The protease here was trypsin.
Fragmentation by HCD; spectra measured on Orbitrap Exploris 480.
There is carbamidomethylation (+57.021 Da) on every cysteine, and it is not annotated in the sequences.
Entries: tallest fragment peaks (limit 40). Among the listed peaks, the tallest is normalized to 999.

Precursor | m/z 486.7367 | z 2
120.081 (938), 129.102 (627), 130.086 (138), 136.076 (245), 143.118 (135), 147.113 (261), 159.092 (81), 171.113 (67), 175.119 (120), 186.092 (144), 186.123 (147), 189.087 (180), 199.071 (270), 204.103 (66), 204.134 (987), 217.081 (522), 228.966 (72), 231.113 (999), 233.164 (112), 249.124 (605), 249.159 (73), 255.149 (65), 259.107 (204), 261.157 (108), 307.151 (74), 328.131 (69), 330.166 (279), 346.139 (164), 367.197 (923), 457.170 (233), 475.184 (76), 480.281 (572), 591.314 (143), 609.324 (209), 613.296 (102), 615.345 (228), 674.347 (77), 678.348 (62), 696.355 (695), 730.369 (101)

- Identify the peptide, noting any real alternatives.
  EFSELYGK
Match confidence: high

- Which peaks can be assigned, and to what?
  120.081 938 F immonium
129.102 627 y1-H2O
130.086 138 y1-NH3
136.076 245 Y immonium
143.118 135 unknown
147.113 261 y1
159.092 81 unknown
171.113 67 unknown
175.119 120 unknown
186.092 144 unknown
186.123 147 y2-H2O
189.087 180 SE-CO internal
199.071 270 SE-H2O internal
204.103 66 unknown
204.134 987 y2
217.081 522 SE internal
228.966 72 unknown
231.113 999 unknown
233.164 112 unknown
249.124 605 a2
249.159 73 unknown
255.149 65 unknown
259.107 204 b2-H2O
261.157 108 unknown
307.151 74 unknown
328.131 69 unknown
330.166 279 SEL internal
346.139 164 b3-H2O
367.197 923 y3
457.170 233 unknown
475.184 76 b4-H2O
480.281 572 y4
591.314 143 y5-H2O
609.324 209 y5
613.296 102 unknown
615.345 228 unknown
674.347 77 unknown
678.348 62 y6-H2O
696.355 695 y6
730.369 101 unknown

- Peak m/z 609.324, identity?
  At m/z 609.324 the ion is y5, which denotes the last 5 residues (ELYGK), charge 1+.